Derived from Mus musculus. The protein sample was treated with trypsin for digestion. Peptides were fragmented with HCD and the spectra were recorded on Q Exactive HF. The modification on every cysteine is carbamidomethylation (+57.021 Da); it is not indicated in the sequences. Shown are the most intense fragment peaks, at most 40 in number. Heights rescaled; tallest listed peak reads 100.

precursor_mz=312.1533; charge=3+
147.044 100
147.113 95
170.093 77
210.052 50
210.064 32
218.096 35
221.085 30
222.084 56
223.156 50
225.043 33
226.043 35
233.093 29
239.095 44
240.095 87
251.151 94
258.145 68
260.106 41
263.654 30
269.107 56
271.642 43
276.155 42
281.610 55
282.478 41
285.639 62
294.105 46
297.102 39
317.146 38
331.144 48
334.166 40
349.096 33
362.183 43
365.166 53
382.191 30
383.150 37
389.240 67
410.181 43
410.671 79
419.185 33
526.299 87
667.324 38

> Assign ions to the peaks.
147.113 y1 +K, 276.155 y2 +E, 389.240 y3 +L, 526.299 y4 +H, 263.654 y4²⁺, 258.145 y2-H2O, 260.106 b2-H2O, 382.191 int MHL, 383.150 int NMH

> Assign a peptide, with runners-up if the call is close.
YNMHLEK, near certain

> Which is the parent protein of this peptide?
Murinoglobulin-1 (Mug1, P28665), residues 1332 to 1338 (not unique: other genes encoding it, 1).